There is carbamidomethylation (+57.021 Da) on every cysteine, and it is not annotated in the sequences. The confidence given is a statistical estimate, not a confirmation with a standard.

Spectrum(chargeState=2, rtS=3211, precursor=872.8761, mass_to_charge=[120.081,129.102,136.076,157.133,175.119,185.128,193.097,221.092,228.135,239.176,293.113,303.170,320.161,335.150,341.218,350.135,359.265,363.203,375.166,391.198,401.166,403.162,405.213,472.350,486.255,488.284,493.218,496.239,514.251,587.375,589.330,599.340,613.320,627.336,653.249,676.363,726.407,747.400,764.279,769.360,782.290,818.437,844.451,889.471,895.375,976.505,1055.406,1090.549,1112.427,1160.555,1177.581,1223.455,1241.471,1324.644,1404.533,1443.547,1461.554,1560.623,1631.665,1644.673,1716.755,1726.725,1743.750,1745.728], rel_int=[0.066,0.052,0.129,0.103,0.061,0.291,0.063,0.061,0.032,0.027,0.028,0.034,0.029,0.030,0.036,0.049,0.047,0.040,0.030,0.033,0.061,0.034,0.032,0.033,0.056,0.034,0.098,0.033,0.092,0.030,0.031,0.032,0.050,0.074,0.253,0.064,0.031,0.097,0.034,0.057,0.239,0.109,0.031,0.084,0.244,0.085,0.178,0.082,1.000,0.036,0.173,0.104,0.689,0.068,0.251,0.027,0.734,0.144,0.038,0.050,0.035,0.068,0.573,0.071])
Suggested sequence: IAVGYEGCLECGTCR - 99%
Theoretical neutral mass: 1743.7379 Da | Bond coverage: 13 of 14 | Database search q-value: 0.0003 | Precursor neutral mass: 1743.738 Da | Residues the ladder does not order: G12-T13
Annotation: 1112.427 -> y(9); 1461.554 -> y(12); 1241.471 -> y(10); 185.128 -> b(2); 653.249 -> y(5); 1404.533 -> y(11); 895.375 -> y(7); 782.290 -> y(6); 1055.406 -> y(8); 1560.623 -> y(13); 136.076 -> immonium Y; 1223.455 -> y(10)-H2O; 157.133 -> a(2); 493.218 -> y(4); 193.097 -> int GY-CO; 175.119 -> y(1); 221.092 -> int GY; 350.135 -> int GYE; 1631.665 -> y(14); 341.218 -> b(4); 764.279 -> y(6)-H2O; 403.162 -> int CLE; 391.198 -> int AVGY; 228.135 -> int AVG; 335.150 -> y(2); 320.161 -> int VGY; 293.113 -> int YE; 1443.547 -> y(12)-H2O
Apparently also in the isolation window: EGSFFSNSAAASTGGAGVK (2+, m/z 872.91): 488.284 -> y(6); 589.330 -> y(7); 676.363 -> y(8); 747.400 -> y(9); 818.437 -> y(10); 889.471 -> y(11); 976.505 -> y(12); 1090.549 -> y(13); 1177.581 -> y(14); 1324.644 -> y(15)

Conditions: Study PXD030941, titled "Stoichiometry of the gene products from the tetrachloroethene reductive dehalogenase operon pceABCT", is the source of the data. Sonication lysis, ultracentrifugation into soluble and membrane fractions, RapiGest, reduction/alkylation, Trypsin/LysC digestion, C18 stage tip; nanoLC C18 150 min gradient on Orbitrap Exploris 480, DDA top10 HCD. Proteins were digested with trypsin. Instrument | Orbitrap Exploris 480.